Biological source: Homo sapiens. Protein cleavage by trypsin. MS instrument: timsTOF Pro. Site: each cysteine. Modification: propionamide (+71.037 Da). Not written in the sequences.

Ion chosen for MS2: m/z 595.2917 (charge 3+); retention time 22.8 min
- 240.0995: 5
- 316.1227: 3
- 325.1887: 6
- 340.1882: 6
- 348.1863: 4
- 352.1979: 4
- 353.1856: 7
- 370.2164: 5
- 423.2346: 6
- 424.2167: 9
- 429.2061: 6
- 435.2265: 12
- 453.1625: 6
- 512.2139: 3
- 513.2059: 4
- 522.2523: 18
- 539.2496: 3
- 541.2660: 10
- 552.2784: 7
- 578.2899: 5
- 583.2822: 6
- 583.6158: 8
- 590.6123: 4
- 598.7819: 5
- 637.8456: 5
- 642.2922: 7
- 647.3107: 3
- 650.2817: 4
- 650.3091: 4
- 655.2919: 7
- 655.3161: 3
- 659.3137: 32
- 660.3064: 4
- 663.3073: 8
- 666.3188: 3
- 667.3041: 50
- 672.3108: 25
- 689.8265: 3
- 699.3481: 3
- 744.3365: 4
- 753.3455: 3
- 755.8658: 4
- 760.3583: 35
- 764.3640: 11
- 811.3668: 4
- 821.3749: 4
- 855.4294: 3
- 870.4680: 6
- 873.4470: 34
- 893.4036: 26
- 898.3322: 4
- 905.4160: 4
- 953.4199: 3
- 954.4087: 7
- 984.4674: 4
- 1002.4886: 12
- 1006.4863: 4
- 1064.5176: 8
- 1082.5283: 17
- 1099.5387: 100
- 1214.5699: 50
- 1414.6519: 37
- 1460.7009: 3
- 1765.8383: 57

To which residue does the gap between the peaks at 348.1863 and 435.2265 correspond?
The gap is 87.0402, which matches serine (S), residue mass 87.0320.

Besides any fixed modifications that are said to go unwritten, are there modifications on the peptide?
No, nothing to report.

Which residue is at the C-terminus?
Residue: lysine (K).

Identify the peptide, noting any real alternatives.
QQIAEDPELTHSSSNK
Estimated confidence: 99%

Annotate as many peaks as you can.
- y3, 348.1863
- y4, 435.2265
- y5, 522.2523
- y6, 659.3137
- y7, 760.3583
- y8, 873.4470
- y9, 1002.4886
- y10, 1099.5387
- y11, 1214.5699
- y12++, 672.3108
- y13, 1414.6519
- y14++, 764.3640
- y6-NH3, 642.2922
- y8-H2O, 855.4294
- y9-H2O, 984.4674
- y10-NH3, 1082.5283
- y10-H2O++, 541.2660
- y11-H2O++, 598.7819
- y12-H2O++, 663.3073
- y14-NH3++, 755.8658
- b2-NH3, 240.0995
- b3-H2O, 352.1979
- b3-NH3, 353.1856
- b4-H2O, 423.2346
- b4-NH3, 424.2167
- b5-H2O, 552.2784
- b6-H2O, 667.3041
- b8-H2O, 893.4036
- b9-H2O, 1006.4863
- b12-H2O++, 666.3188
- b14-H2O++, 753.3455
- int. PEL, 340.1882